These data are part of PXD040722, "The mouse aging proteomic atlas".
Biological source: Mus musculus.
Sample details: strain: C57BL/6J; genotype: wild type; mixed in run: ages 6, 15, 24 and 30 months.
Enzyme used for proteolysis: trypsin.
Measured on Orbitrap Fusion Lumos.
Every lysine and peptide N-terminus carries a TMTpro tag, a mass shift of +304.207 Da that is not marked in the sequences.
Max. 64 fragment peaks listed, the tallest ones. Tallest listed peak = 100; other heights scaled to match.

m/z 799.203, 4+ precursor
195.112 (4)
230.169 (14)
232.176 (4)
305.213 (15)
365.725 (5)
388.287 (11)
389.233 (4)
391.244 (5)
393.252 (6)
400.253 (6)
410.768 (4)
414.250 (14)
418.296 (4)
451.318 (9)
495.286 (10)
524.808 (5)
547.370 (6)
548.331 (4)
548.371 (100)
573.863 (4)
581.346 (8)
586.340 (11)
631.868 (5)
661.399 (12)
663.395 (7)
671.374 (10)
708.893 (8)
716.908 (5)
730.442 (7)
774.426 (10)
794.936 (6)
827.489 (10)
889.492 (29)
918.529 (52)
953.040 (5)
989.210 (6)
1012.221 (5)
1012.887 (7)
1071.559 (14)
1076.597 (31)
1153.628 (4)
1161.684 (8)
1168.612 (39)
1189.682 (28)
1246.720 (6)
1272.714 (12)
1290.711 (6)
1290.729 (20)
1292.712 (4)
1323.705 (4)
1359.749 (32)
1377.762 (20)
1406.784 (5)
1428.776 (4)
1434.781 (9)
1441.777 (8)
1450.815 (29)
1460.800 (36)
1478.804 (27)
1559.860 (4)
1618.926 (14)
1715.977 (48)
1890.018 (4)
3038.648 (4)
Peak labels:
| m/z | ion |
|---|---|
| 451.318 | y1 +K |
| 548.371 | y2 +P |
| 663.395 | y3 +D |
| 889.492 | y5 +PE |
| 661.399 | y6²⁺ +K |
| 1618.926 | y9 +PAE |
| 1715.977 | y10 +P |
| 918.529 | b5 |
| 495.286 | b6²⁺ +A |
| 1076.597 | b7 +S |
| 1189.682 | b8 +L |
| 1290.729 | b9 +T |
| 1377.762 | b10 +S |
| 1478.804 | b11 +T |
| 1323.705 | b19²⁺ |
| 774.426 | y4-H2O |
| 393.252 | b4-H2O²⁺ |
| 586.340 | b8-H2O²⁺ |
| 1272.714 | b9-H2O |
| 1359.749 | b10-H2O |
| 1460.800 | b11-H2O |
| 1161.684 | a8 |
| 1450.815 | a11 |
| 794.936 | precursor-NH3⁴⁺ |
| 195.112 | internal PP |
| 730.442 | internal PAEK |
| 827.489 | internal PPAEK |
| 305.213 | cleaved tag |
Rank 1: RQTLDASLTSTPPAEKPEDPK
Probability: 99%
PTMs: only the fixed ones
Calculated monoisotopic mass: 3192.7812 Da
Matched intensity: 70%
Cleavages seen: 13 of 20
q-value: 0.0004